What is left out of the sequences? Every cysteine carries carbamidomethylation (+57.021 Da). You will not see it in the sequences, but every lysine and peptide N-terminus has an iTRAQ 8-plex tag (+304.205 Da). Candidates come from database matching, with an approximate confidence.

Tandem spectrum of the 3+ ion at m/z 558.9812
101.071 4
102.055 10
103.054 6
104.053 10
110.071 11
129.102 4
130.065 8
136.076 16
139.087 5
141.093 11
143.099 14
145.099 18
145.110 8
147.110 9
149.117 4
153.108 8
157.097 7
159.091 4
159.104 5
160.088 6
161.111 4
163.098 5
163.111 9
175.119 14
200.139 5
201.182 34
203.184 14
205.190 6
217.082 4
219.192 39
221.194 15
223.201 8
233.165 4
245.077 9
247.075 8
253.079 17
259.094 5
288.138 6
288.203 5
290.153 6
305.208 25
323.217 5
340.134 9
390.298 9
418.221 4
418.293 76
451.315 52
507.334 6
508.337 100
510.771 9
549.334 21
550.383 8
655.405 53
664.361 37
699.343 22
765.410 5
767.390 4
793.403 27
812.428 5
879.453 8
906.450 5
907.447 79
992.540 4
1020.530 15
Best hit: IMDENLFGK
Assignment confidence: 99%
PTMs: only the fixed ones | Elemental formula: C61[13C]14H123N17[15N]2O21S | Calculated monoisotopic mass: 1673.9272 Da | Precursor mass error: -3.2 ppm | Backbone bonds with an ion: 8 of 8 | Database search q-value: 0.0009 | Protein: Putative hemocytin (C7M84_019118, A0A3R7P7D5) | Location: 2754-2762 | Neutral mass: 1673.922 Da
Interpreted peaks: 102.055: imm. E, 104.053: imm. M, 217.082: internal DE-CO, 245.077: internal DE, 247.075: internal MD, 305.208: tag ion, 390.298: a1, 418.293: b1, 451.315: y1, 508.337: y2, 549.334: b2, 655.405: y3, 664.361: b3, 765.410: a4, 793.403: b4, 879.453: a5, 907.447: b5, 992.540: a6, 1020.530: b6

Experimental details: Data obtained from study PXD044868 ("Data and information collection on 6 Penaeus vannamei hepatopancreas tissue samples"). The sample was obtained from Penaeus vannamei. Conditions of this sample: material: hepatopancreas; treatment: white spot syndrome virus infection; time: 12 h post infection. Proteins were digested with trypsin. These spectra were measured on Q Exactive HF.